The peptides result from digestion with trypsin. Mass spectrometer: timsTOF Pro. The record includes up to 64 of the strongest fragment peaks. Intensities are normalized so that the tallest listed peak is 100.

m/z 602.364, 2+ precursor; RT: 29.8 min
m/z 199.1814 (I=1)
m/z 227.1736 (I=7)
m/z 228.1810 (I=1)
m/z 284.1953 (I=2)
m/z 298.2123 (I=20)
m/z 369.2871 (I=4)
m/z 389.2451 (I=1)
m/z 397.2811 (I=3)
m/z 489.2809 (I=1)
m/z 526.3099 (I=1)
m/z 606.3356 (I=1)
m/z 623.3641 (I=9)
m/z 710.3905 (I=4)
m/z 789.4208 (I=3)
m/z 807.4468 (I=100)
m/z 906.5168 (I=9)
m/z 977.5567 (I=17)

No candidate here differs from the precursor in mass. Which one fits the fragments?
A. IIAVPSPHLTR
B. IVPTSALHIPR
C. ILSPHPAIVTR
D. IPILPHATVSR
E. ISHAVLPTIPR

Candidate A. b and y ions matched in the spectrum: 10 for A, 0 for B, 3 for C, 0 for D and 0 for E.

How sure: 99%
Labelled peaks: 199.1814 is a2+; 227.1736 is b2+; 284.1953 is IAV internal; 298.2123 is b3+; 369.2871 is a4+; 397.2811 is b4+; 489.2809 is y9++; 526.3099 is y4+; 606.3356 is y5-NH3+; 623.3641 is y5+; 710.3905 is y6+; 807.4468 is y7+; 906.5168 is y8+; 977.5567 is y9+